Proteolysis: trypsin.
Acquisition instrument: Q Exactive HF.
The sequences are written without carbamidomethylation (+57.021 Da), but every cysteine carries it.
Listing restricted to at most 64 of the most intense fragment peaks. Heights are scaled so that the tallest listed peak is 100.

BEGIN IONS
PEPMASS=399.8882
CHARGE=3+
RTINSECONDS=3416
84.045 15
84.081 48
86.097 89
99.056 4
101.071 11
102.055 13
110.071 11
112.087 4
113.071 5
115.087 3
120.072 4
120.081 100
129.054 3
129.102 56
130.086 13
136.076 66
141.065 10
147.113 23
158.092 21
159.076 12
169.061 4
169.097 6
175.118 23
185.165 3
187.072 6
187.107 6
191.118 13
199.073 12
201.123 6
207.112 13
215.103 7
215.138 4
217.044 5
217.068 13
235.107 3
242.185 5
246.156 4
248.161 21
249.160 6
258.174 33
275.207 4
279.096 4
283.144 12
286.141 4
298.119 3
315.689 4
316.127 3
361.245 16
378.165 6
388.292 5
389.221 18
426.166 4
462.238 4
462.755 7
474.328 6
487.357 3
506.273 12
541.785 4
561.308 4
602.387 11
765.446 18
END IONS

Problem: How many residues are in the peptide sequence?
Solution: Its length is 10 residues.

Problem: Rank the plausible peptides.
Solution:
#1 VDAFYDVLKK [99%]

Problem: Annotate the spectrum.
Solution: Imm-K-17 at 84.081, Imm-L/I at 86.097, Imm-F at 120.081, y(1)-18 at 129.102, y(1)-17 at 130.086, Imm-Y at 136.076, y(1) at 147.113, int(DA-28) at 159.076, int(DA) at 187.072, a(2) at 187.107, b(2) at 215.103, int(LK) at 242.185, y(2) at 275.207, int(YD) at 279.096, b(3) at 286.141, int(YDV) at 378.165, y(3) at 388.292, int(FYD) at 426.166, y(4) at 487.357, y(5) at 602.387, y(6) at 765.446

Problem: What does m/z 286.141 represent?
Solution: The peak at m/z 286.141 is b(3): the first 3 residues (VDA), charge 1+.

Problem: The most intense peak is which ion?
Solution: Peak at m/z 120.081, assigned Imm-F: the immonium ion of phenylalanine.

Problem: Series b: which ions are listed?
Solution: b2 and b3.

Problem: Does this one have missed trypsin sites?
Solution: 1 missed: after K9.